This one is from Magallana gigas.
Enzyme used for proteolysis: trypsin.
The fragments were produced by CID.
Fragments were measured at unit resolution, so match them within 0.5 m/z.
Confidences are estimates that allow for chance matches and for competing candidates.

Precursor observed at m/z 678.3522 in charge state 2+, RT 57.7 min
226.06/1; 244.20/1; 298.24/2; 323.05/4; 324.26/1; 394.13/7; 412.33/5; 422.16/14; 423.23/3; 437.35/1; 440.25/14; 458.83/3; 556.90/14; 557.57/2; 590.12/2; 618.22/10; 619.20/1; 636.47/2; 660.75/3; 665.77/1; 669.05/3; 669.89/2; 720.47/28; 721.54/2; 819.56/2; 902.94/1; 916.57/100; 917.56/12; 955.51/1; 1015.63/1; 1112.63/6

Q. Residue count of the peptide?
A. It has 12 residues.

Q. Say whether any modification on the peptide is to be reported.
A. No, none.

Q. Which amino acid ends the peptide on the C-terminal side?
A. Arginine, i.e. R.

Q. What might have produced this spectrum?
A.
- ENPVPVPSVFDR (almost certain)

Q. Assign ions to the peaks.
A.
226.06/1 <?>; 244.20/1 <b2>; 298.24/2 <?>; 323.05/4 <?>; 324.26/1 <?>; 394.13/7 <?>; 412.33/5 <a4>; 422.16/14 <b4-18>; 423.23/3 <?>; 437.35/1 <y3>; 440.25/14 <b4>; 458.83/3 <y8(2+)>; 556.90/14 <y10(2+)>; 557.57/2 <?>; 590.12/2 <?>; 618.22/10 <?>; 619.20/1 <?>; 636.47/2 <b6>; 660.75/3 <?>; 665.77/1 <?>; 669.05/3 <?>; 669.89/2 <?>; 720.47/28 <y6>; 721.54/2 <y6 M+1>; 819.56/2 <?>; 902.94/1 <?>; 916.57/100 <y8>; 917.56/12 <y8 M+1>; 955.51/1 <?>; 1015.63/1 <?>; 1112.63/6 <y10>

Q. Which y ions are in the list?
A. y3, y6, y8 and y10.

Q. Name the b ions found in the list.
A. b2, b4 and b6.

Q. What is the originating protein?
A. Cytochrome c oxidase subunit 5B, mitochondrial (CGI_10019936, K1PZT2), residues 101 to 112; the same sequence is also encoded elsewhere (other genes: 1).

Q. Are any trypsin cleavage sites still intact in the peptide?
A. It has none.